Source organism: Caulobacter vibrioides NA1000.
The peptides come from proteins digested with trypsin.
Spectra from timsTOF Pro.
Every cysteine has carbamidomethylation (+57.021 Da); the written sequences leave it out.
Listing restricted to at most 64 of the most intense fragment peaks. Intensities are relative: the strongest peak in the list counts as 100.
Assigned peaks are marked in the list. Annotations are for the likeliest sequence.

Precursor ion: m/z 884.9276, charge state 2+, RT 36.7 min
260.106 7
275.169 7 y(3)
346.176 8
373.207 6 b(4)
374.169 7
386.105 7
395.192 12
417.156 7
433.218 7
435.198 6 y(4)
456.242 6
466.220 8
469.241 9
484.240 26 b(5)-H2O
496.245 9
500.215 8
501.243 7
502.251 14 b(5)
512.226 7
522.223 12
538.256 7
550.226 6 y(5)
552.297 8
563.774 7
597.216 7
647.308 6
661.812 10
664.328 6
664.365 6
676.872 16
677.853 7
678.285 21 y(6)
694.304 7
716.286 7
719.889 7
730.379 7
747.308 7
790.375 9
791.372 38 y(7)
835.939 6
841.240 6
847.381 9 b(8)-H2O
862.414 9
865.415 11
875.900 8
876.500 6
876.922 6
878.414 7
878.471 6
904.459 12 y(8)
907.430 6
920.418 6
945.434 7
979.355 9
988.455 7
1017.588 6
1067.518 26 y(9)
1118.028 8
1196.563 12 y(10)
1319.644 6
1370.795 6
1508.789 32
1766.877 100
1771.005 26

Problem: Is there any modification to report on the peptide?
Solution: No.

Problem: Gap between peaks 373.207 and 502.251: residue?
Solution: The spacing of 129.044 matches glutamate (E), whose residue mass is 129.043.

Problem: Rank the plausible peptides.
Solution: LTASEAEYILQDCGAK, 0.99